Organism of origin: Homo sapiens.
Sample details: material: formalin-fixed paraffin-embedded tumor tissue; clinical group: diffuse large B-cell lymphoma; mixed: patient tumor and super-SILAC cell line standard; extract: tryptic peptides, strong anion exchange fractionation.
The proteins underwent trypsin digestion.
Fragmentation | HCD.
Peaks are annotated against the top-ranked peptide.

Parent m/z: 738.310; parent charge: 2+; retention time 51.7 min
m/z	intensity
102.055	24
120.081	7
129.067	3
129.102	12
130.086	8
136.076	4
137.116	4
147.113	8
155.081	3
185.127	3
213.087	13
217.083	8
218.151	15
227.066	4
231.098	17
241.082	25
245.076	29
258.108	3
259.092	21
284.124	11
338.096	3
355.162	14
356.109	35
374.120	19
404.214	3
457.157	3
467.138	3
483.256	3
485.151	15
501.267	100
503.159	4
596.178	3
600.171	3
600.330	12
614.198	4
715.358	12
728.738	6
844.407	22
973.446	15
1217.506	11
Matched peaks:
mz,ion
147.11,y(1) +K
218.15,y(2) +A
404.21,y(4) +GQ(deam)
501.27,y(5) +P
600.33,y(6) +V
715.36,y(7) +D
844.41,y(8) +E
973.45,y(9) +E
1217.51,y(11) +DE
259.09,b(2) +EE
374.12,b(3) +D
503.16,b(4) +E
129.10,y(1)-H2O
130.09,y(1)-NH3
241.08,b(2)-H2O
356.11,b(3)-H2O
485.15,b(4)-H2O
614.20,b(5)-H2O
102.06,a(1)
231.10,a(2)
155.08,internal PG
217.08,internal ED-CO
227.07,internal ED-H2O
245.08,internal ED
258.11,internal GQ(deam)A
284.12,internal PGQ(deam)
355.16,internal PGQ(deam)A
Rank 1: EEDEEEDVPGQ(deam)AK [firm, 99%]
Formula: C59H90N14O30; Calculated monoisotopic mass: 1474.5947 Da; Matched intensity: 88%; Backbone bonds with an ion: 10 of 12; Protein match: Calreticulin (CALR, P27797); Species: Homo sapiens; Neutral mass: 1474.605 Da; Stretches of unproven order: G10-Q11